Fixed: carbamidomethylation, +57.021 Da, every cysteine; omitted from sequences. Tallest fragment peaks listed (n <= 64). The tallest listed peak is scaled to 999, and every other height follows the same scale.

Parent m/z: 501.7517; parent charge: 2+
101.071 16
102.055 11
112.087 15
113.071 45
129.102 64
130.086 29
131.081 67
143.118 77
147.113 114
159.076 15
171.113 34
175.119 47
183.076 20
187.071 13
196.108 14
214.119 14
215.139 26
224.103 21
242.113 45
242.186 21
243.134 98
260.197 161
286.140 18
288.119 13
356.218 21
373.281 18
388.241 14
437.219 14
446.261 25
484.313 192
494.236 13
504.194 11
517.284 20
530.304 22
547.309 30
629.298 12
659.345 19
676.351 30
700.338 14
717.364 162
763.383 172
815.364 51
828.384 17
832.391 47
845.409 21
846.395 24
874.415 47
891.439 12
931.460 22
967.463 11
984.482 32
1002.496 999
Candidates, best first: {"AVDAEEGRR": "firm, 99%"}
PTMs: none; Monoisotopic mass: 1001.4890 Da; Error: -0.2 ppm; Bonds covered: 6 of 8; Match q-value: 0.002; Neutral mass: 1001.489 Da; Residues the ladder does not order: A4-E5, G7-R8
Fragment matches:
175.119 y1
388.241 y3
517.284 y4
717.364 y6
832.391 y7
931.460 y8
171.113 b2
286.140 b3
828.384 b8
629.298 y5-NH3
700.338 y6-NH3
815.364 y7-NH3
143.118 a2
1002.496 precursor
102.055 Imm-E
112.087 Imm-R-NH3

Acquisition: Sample from Nicotiana benthamiana. Recorded for this sample: material: leaf nuclear fractions and isolated Cajal bodies; extract: fluorescence-activated sorted nuclei and particles, crosslink reversed; method: label-free, Orbitrap Exploris 480, top20 HCD; pooled peak list. The protease here was trypsin. Where isotope peaks gave a fragment's charge, it was converted to its singly charged m/z.